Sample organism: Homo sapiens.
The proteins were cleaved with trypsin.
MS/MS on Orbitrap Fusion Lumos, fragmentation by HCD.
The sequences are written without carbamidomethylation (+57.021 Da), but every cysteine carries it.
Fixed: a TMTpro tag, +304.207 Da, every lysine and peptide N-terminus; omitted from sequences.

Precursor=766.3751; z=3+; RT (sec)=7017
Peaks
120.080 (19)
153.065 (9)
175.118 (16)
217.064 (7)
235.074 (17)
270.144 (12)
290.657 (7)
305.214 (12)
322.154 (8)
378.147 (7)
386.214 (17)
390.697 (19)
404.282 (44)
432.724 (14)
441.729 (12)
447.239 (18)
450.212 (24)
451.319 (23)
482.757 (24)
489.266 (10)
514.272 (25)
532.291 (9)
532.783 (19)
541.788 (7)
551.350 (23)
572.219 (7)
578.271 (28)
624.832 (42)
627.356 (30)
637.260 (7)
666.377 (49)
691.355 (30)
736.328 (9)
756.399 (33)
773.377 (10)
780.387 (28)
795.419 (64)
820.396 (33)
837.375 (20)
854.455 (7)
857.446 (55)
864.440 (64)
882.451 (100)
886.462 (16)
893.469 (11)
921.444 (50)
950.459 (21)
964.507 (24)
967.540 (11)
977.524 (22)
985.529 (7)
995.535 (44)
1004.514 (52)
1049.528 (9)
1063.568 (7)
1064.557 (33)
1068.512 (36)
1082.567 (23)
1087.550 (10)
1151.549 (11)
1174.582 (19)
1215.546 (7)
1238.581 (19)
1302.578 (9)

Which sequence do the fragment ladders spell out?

The 3+ precursor ion, m/z 766.3751, has neutral mass 2296.103 Da.

Series: y; read from: C-terminus; start: water plus a proton (19.018):
y1 175.118: +156.100 = R
y2 322.154: +147.036 = M(+15.99)
y3 450.212: +128.058 = Q
y4 578.271: +128.059 = Q
y5 691.355: +113.084 = L/I
y6 820.396: +129.041 = E
y7 921.444: +101.048 = T
y8 1068.512: +147.068 = F
y9 1215.546: +147.034 = M(+15.99)
y10 1302.578: +87.032 = S
Last y ion to MH+: 994.53 = a gap of unknown composition

The b ladder begins at 1.007 (a proton) and is read from the N-terminus:
b1 404.282: +403.275 = V with the terminal +304.21
b2 551.350: +147.068 = F
b3 666.377: +115.027 = D
b4 795.419: +129.042 = E
b5 882.451: +87.032 = S
b6 995.535: +113.084 = L/I
b7 1082.567: +87.032 = S

Match: VFDESLSM[+15.9949]FTELQQM[+15.9949]R, calculated mass 2296.104 Da. The masses do not tell L from I, so that choice is not read from the ladders.

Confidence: 0.99
Labelled peaks:
120.08  imm(F)
153.07  y2-NH3 2+
175.12  y1
217.06  int. SM[+15.9949]-H2O
235.07  int. SM[+15.9949]
305.21  whole tag
322.15  y2
386.21  y3-CH4SO
404.28  b1
450.21  y3
514.27  y4-CH4SO
551.35  b2
578.27  y4
627.36  y5-CH4SO
666.38  b3
691.36  y5
756.40  y6-CH4SO
795.42  b4
820.40  y6
854.46  a5
857.45  y7-CH4SO
864.44  b5-H2O
882.45  b5
921.44  y7
967.54  a6
977.52  b6-H2O
995.54  b6
1004.51  y8-CH4SO
1064.56  b7-H2O
1068.51  y8
1082.57  b7
1151.55  y9-CH4SO
1215.55  y9
1238.58  y10-CH4SO
1302.58  y10
Probable co-eluting peptide: QM[+15.9949]AEIAVNAVLTVADM[+15.9949]ER [z=3] - y5 637.26, y6 736.33, b4 780.39, y7 837.38, b5 893.47, y8 950.46, b6 964.51, y9 1049.53, b7 1063.57